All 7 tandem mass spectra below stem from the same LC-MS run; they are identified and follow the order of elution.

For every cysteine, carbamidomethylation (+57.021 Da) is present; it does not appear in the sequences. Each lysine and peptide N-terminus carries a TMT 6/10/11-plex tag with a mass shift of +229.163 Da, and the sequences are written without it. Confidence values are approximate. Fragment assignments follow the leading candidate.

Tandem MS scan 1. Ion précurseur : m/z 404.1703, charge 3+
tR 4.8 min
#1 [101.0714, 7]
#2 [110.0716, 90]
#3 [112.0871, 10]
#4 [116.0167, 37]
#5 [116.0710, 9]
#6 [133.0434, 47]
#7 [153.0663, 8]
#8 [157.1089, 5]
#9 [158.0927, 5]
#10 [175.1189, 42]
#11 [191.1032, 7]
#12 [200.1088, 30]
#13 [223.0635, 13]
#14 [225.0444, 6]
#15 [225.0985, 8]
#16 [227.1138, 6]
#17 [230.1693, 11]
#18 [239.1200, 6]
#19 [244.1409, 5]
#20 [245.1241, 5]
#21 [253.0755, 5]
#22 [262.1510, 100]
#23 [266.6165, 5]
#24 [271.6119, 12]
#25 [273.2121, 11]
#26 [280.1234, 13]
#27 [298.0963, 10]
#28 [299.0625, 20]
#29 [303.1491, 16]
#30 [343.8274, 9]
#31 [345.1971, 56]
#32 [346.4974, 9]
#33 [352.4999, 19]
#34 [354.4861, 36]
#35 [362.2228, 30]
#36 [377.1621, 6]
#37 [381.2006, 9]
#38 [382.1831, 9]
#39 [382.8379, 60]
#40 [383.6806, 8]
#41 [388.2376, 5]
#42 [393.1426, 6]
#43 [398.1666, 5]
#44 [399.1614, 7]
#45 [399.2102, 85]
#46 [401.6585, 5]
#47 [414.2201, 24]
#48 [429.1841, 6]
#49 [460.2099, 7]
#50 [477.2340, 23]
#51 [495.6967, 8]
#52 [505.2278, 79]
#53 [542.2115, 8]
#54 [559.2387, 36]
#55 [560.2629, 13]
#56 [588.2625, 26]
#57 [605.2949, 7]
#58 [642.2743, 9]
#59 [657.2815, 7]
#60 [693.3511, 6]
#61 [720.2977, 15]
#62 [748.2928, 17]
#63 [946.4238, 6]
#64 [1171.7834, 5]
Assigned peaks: 175.1189 y1 +R; 262.1510 y2 +S; 399.2102 y3 +H; 200.1088 y3^2+; 559.2387 y4 +C; 280.1234 y4^2+; 345.1971 b1 +D; 505.2278 b2 +C; 157.1089 y1-H2O; 158.0927 y1-NH3; 244.1409 y2-H2O; 245.1241 y2-NH3; 381.2006 y3-H2O; 382.1831 y3-NH3; 191.1032 y3-H2O^2+; 542.2115 y4-NH3; 271.6119 y4-NH3^2+; 642.2743 y5-CH4SO; 588.2625 b3-CH4SO; 748.2928 b4-CH4SO; 477.2340 a2; 382.8379 precursor-CH4SO^3+; 398.1666 precursor-H2O^3+; 225.0985 HS internal; 298.0963 CH internal; 110.0716 H immonium; 112.0871 R-NH3 immonium; 133.0434 C(cam) immonium; 230.1693 tag ion
Best match: DCM(ox)CHSR
Estimated probability: 99%
Molecular formula: C42[13C]4H76N15[15N]O16S3 | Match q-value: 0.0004

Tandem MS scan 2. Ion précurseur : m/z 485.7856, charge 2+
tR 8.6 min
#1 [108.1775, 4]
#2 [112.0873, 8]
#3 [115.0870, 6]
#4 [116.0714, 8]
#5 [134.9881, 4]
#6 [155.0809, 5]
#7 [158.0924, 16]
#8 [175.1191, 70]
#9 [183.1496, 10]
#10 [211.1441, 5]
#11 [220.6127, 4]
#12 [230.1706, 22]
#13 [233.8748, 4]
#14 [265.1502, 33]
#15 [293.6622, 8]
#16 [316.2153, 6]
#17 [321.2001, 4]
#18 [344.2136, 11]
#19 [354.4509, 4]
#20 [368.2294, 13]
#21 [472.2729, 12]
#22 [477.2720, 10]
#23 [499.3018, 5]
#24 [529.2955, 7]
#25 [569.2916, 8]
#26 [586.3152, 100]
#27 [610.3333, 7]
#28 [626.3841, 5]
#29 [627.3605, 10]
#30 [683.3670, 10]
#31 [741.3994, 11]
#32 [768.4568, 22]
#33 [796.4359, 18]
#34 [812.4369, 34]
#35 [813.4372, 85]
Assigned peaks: 175.1191 y1 +R; 499.3018 y5; 627.3605 y6 +Q; 344.2136 b1 +N; 472.2729 b2 +Q; 529.2955 b3 +G; 586.3152 b4 +G; 683.3670 b5 +P; 158.0924 y1-NH3; 368.2294 y3-NH3; 610.3333 y6-NH3; 569.2916 b4-NH3; 316.2153 a1; 477.2720 precursor-NH3^2+; 155.0809 GP internal; 183.1496 PI-CO internal; 211.1441 PI internal; 112.0873 R-NH3 immonium; 230.1706 tag ion
Best match: NQGGPIR
Estimated probability: 99%
Molecular formula: C38[13C]4H72N13[15N]O12 | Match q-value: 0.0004

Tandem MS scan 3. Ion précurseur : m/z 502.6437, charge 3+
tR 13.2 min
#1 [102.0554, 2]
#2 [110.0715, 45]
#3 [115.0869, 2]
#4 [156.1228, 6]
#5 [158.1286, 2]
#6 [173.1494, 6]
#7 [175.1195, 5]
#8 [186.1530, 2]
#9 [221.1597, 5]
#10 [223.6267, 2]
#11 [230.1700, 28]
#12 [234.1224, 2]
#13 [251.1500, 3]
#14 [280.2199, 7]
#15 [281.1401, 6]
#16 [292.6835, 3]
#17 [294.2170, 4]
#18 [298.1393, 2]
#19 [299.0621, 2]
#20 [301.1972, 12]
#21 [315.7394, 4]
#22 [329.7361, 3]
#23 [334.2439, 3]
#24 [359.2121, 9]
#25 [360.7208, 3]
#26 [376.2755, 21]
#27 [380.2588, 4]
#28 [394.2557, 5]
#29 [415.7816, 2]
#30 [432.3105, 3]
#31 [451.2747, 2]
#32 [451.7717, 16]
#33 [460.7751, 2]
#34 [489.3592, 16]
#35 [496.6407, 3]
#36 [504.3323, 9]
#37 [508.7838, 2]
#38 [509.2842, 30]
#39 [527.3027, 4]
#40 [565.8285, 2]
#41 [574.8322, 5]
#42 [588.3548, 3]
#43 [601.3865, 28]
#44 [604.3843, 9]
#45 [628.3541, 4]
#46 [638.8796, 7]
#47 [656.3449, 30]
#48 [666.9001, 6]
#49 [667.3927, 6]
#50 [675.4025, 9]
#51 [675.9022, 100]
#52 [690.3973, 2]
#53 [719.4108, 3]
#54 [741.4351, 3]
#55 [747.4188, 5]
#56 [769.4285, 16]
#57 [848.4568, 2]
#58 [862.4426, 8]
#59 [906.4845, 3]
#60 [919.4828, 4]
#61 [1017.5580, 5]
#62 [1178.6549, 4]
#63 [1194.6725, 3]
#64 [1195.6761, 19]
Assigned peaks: 376.2755 y1 +K; 489.3592 y2 +L; 604.3843 y3 +D; 719.4108 y4 +D; 848.4568 y5 +E; 919.4828 y6 +A; 294.2170 b1^2+ +K; 329.7361 b2^2+ +A; 394.2557 b3^2+ +E; 451.7717 b4^2+ +D; 1017.5580 b5 +D; 509.2842 b5^2+; 565.8285 b6^2+ +L; 496.6407 precursor-H2O^3+; 102.0554 E immonium; 230.1700 tag ion
Best match: KAEDDLK
Estimated probability: 99%
Molecular formula: C58[13C]12H119N12[15N]3O20 | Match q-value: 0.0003
Probable second peptide in the scan: EPAELHPQK (3+, m/z 502.96): 504.3323 y2; 527.3027 b3; 601.3865 y3; 656.3449 b4; 769.4285 b5; 906.4845 b6

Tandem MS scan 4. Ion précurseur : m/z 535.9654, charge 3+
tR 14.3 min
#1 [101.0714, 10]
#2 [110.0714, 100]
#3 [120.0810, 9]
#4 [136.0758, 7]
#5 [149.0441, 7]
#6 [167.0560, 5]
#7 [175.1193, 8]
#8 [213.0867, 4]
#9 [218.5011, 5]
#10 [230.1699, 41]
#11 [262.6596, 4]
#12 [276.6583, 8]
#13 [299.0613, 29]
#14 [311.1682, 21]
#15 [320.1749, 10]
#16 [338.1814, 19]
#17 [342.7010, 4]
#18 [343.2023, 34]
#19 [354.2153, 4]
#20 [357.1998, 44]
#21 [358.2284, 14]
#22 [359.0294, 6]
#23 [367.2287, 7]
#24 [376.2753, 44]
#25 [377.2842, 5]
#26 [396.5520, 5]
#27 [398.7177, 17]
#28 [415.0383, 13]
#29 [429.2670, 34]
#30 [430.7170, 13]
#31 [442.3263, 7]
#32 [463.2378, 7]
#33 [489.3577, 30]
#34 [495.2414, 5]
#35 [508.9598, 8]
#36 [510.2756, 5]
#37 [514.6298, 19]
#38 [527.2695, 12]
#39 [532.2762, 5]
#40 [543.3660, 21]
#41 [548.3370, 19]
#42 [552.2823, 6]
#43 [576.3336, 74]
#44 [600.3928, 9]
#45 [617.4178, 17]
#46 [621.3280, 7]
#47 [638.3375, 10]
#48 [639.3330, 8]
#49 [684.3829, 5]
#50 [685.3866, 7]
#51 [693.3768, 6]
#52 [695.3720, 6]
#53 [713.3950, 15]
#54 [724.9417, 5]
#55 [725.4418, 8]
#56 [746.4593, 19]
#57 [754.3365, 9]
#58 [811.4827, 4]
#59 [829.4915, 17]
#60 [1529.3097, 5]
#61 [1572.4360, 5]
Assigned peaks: 376.2753 y1 +K; 489.3577 y2 +L; 617.4178 y3 +Q; 746.4593 y4 +E; 358.2284 b1 +Q; 429.2670 b2 +A; 576.3336 b3 +F; 713.3950 b4 +H; 357.1998 b4^2+; 430.7170 b5^2+ +M(ox); 495.2414 b6^2+ +E; 600.3928 y3-NH3; 829.4915 y5-CH4SO; 548.3370 a3; 514.6298 precursor-CH4SO^3+; 101.0714 Q immonium; 110.0714 H immonium; 120.0810 F immonium; 230.1699 tag ion
Best match: QAFHM(ox)EQLK
Estimated probability: 99%
Molecular formula: C66[13C]8H118N16[15N]2O19S | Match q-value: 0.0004

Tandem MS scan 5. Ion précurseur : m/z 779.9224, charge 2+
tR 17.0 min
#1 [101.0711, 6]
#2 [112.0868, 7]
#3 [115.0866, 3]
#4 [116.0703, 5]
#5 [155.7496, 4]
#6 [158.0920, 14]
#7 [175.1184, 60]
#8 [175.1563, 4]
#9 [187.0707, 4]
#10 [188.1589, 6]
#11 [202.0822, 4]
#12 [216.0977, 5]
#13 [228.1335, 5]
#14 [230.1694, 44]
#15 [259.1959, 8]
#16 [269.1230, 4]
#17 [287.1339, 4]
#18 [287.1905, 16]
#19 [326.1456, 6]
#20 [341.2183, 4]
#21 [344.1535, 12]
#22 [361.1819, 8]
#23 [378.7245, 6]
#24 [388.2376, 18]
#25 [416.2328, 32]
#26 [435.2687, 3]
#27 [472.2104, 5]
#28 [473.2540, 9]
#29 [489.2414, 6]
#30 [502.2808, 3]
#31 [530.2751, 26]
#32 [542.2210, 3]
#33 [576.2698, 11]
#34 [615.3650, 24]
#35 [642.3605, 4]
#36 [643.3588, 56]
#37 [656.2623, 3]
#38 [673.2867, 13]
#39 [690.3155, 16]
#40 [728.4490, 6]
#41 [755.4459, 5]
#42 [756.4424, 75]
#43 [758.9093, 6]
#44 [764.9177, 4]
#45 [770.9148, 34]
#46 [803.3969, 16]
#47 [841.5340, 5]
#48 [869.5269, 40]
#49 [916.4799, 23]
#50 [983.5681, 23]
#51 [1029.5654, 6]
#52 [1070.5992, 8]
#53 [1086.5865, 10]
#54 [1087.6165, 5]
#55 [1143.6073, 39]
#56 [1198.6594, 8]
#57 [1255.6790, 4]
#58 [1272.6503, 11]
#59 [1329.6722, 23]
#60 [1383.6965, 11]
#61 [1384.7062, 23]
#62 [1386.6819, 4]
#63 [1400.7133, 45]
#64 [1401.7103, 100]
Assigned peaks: 175.1184 y1 +R; 361.1819 y3 +GE; 489.2414 y4 +Q; 576.2698 y5 +S; 690.3155 y6 +N; 803.3969 y7 +I; 916.4799 y8 +L; 1029.5654 y9 +I; 1086.5865 y10 +G; 1143.6073 y11 +G; 1272.6503 y12 +E; 287.1905 b1 +G; 416.2328 b2 +E; 473.2540 b3 +G; 530.2751 b4 +G; 643.3588 b5 +I; 756.4424 b6 +L; 869.5269 b7 +I; 983.5681 b8 +N; 1070.5992 b9 +S; 1198.6594 b10 +Q; 1255.6790 b11 +G; 158.0920 y1-NH3; 287.1339 y2-NH3; 344.1535 y3-NH3; 472.2104 y4-NH3; 673.2867 y6-NH3; 259.1959 a1; 388.2376 a2; 502.2808 a4; 615.3650 a5; 728.4490 a6; 841.5340 a7; 770.9148 precursor-H2O^2+; 187.0707 EG internal; 202.0822 NS internal; 216.0977 SQ internal; 228.1335 IN internal; 341.2183 LIN internal; 101.0711 Q immonium; 112.0868 R-NH3 immonium; 230.1694 tag ion
Best match: GEGGILINSQGER
Estimated probability: 99%
Molecular formula: C62[13C]4H112N19[15N]O23 | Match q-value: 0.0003

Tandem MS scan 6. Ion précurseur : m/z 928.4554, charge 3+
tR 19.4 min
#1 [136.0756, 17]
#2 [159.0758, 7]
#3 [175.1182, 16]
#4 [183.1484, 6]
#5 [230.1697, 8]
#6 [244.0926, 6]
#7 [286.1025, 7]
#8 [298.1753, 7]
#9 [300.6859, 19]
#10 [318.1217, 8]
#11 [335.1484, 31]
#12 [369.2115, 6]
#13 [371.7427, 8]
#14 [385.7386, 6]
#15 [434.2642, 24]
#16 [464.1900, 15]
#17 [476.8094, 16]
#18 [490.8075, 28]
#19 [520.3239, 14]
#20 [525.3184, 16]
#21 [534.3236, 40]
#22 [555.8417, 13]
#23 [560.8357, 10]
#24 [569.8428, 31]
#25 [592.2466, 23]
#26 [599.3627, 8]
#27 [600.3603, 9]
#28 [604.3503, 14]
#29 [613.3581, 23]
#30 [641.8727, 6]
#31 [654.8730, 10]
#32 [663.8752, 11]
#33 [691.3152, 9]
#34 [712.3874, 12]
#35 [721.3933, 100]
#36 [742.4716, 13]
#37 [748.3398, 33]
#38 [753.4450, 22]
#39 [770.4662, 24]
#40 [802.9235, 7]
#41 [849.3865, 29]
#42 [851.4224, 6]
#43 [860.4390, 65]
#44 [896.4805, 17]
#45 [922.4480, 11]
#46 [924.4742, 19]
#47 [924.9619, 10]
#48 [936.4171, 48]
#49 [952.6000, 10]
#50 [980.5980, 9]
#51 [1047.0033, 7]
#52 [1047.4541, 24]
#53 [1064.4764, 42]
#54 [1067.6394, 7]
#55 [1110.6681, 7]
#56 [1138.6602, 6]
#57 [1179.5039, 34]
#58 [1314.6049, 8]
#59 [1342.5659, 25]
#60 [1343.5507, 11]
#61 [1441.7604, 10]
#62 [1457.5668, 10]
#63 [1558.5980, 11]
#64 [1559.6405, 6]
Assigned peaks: 175.1182 y1 +R; 335.1484 y2 +C; 464.1900 y3 +E; 592.2466 y4 +Q; 691.3152 y5 +V; 748.3398 y6 +G; 849.3865 y7 +T; 936.4171 y8 +S; 1064.4764 y9 +Q; 1179.5039 y10 +D; 1342.5659 y11 +Y; 600.3603 b3 +VRD; 300.6859 b3^2+; 770.4662 b5 +GL; 385.7386 b5^2+; 434.2642 b6^2+ +P; 980.5980 b7 +L; 490.8075 b7^2+; 1067.6394 b8 +S; 534.3236 b8^2+; 1138.6602 b9 +A; 569.8428 b9^2+; 613.3581 b10^2+ +S; 663.8752 b11^2+ +T; 1441.7604 b12 +D; 721.3933 b12^2+; 802.9235 b13^2+ +Y; 860.4390 b14^2+ +D; 924.4742 b15^2+ +Q; 1047.0033 b18^2+ +STG; 318.1217 y2-NH3; 1047.4541 y9-NH3; 753.4450 b5-NH3; 525.3184 b8-H2O^2+; 560.8357 b9-H2O^2+; 604.3503 b10-H2O^2+; 654.8730 b11-H2O^2+; 712.3874 b12-H2O^2+; 851.4224 b14-H2O^2+; 742.4716 a5; 922.4480 precursor-H2O^3+; 159.0758 SA internal; 244.0926 DQ internal; 298.1753 PLS internal; 369.2115 PLSA internal; 136.0756 Y immonium; 230.1697 tag ion
Best match: VRDGLPLSASTDYDQSTGVQECR
Estimated probability: 99%
Molecular formula: C112[13C]4H188N33[15N]O43S | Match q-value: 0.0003

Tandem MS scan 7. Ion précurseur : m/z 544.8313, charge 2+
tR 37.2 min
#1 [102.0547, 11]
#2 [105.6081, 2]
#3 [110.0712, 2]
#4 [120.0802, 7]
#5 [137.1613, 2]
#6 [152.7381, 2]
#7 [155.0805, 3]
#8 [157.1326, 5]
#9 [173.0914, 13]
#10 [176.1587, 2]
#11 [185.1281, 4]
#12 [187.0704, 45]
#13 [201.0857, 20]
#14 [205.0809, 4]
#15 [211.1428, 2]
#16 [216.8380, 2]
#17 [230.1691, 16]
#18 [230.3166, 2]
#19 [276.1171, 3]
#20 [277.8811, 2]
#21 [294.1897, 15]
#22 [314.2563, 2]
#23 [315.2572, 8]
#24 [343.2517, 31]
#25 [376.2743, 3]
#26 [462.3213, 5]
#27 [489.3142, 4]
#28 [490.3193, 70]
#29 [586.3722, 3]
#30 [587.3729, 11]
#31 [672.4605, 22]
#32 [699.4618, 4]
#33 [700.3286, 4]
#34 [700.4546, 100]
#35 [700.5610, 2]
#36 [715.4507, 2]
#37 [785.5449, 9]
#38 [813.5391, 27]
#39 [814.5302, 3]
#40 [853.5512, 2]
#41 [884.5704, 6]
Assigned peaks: 205.0809 y2 +EG; 276.1171 y3 +A; 343.2517 b1 +I; 490.3193 b2 +F; 587.3729 b3 +P; 700.4546 b4 +L; 813.5391 b5 +L; 884.5704 b6 +A; 187.0704 y2-H2O; 315.2572 a1; 462.3213 a2; 672.4605 a4; 785.5449 a5; 157.1326 LA-CO internal; 173.0914 AE-CO internal; 185.1281 LA internal; 201.0857 AE internal; 211.1428 PL internal; 102.0547 E immonium; 120.0802 F immonium; 230.1691 tag ion
Best match: IFPLLAEG
Estimated probability: 99%
Molecular formula: C50[13C]4H86N9[15N]O13 | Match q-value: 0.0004

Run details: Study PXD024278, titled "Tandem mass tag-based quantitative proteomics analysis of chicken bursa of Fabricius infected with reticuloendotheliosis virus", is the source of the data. Source species: Gallus gallus. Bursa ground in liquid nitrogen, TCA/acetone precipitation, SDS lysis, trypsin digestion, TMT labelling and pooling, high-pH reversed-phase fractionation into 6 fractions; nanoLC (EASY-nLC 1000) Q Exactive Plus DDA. Recorded for this sample: strain: specific-pathogen-free chicken; material: bursa of Fabricius; fraction: 5. Digested with trypsin. Fragment spectra were generated by HCD and measured on Q Exactive Plus.